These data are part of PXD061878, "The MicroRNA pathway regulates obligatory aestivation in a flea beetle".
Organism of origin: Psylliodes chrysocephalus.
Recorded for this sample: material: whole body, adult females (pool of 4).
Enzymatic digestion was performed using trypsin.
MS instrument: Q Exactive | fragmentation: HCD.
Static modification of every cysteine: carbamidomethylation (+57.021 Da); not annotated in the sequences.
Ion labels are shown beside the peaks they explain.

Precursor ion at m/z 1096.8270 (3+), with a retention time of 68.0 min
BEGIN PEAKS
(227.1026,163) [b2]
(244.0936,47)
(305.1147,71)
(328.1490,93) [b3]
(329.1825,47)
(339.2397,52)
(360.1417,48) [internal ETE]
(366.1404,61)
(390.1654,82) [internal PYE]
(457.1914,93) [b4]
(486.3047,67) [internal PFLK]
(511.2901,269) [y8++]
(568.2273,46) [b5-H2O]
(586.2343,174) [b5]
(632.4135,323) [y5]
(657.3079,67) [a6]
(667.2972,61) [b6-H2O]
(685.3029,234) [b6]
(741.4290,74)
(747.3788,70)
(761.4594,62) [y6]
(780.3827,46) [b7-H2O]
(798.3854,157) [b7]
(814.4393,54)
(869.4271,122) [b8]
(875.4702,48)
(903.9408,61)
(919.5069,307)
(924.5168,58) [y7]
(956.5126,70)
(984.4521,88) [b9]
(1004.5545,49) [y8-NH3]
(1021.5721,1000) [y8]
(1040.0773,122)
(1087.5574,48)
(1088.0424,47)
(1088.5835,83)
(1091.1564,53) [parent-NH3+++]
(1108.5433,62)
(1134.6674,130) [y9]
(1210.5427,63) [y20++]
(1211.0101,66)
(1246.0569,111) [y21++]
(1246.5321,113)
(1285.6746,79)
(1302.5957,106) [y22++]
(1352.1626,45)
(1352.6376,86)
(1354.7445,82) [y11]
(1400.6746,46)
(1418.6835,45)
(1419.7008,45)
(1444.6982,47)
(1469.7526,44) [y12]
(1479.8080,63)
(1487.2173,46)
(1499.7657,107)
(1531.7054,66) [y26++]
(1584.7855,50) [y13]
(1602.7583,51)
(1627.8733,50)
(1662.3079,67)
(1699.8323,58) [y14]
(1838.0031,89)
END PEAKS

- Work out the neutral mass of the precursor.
  M = (m/z − 1.00728) × 3 = 3287.459 Da.

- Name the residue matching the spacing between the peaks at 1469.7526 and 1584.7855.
  The gap comes to 115.0329. The residue that fits is aspartate (D), residue mass 115.0269.

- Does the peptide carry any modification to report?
  No, none.

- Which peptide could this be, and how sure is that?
  PETEEVLADCMGQEDDDGYIPYEPFLKK
Estimated probability: 99%
Next best: none close